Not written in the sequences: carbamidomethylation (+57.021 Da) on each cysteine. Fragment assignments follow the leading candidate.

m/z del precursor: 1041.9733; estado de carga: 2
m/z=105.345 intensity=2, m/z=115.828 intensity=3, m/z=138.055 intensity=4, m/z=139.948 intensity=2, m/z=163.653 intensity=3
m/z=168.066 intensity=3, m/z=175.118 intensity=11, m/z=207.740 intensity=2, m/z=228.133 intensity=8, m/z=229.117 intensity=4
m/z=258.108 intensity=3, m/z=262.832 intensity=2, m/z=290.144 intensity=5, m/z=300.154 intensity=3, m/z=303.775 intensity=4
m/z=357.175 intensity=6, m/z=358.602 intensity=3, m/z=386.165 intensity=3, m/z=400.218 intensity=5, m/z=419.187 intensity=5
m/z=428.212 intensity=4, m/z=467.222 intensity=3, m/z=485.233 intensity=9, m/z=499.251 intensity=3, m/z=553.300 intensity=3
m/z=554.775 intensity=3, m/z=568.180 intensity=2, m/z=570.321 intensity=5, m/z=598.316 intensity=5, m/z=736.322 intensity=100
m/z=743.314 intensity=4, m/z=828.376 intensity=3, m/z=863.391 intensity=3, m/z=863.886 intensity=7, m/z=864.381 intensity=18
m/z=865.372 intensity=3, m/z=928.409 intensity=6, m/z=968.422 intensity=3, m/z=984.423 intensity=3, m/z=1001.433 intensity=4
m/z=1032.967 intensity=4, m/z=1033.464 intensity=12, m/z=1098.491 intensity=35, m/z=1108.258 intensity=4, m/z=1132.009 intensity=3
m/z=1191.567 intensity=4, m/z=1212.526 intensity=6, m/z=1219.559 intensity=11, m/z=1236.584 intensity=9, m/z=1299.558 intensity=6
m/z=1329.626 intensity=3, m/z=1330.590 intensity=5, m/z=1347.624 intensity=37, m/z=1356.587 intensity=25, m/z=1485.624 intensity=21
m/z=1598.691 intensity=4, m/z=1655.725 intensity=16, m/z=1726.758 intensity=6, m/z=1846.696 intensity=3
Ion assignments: -
Candidate: none found

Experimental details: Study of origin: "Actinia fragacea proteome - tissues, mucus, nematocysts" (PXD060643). Organism: Actinia fragacea. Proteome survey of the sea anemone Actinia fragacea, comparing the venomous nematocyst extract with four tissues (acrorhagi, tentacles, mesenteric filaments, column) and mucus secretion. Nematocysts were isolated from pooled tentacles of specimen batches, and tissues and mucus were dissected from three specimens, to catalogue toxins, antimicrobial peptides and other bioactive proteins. Sample details: extract: SDT buffer protein extract, trypsin digest. Protease for the digest: trypsin. These are HCD spectra acquired on Q Exactive HF.